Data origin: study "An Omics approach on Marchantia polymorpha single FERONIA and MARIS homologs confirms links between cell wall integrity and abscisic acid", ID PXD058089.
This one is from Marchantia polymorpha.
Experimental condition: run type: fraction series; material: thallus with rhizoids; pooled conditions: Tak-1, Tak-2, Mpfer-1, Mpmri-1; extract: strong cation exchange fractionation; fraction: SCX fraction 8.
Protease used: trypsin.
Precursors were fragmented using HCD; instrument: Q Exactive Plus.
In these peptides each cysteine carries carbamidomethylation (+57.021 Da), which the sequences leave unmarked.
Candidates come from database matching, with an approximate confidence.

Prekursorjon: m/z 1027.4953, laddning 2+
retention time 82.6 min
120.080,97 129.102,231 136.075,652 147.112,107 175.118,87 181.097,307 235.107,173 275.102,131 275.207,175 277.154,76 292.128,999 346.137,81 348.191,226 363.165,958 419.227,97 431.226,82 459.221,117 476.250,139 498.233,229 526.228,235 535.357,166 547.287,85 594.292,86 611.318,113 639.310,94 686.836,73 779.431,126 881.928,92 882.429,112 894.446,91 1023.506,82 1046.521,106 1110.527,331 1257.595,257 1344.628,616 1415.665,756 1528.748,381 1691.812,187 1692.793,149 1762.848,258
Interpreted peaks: 147.112 y1 +K, 275.207 y2 +K, 535.357 y4 +FL, 779.431 y6 +ED, 894.446 y7 +D, 1110.527 y9 +SE, 1257.595 y10 +F, 1344.628 y11 +S, 1415.665 y12 +A, 1528.748 y13 +L, 1691.812 y14 +Y, 1762.848 y15 +A, 881.928 y15^2, 292.128 b2 +YQ, 363.165 b3 +A, 526.228 b4 +Y, 639.310 b5 +L, 129.102 y1-H2O, 275.102 b2-NH3, 346.137 b3-NH3, 498.233 a4, 611.318 a5, 235.107 AY internal, 277.154 YL internal, 348.191 AYL internal, 419.227 AYLA internal, 476.250 QAYL internal, 120.080 immonium F, 136.075 immonium Y, 882.429 y15^2 13C
First choice: YQAYLASFSEDEDFLKK (prob. 99%)
PTMs: none; Molecular formula: C95H136N20O31; Cleavages seen: 12 of 16; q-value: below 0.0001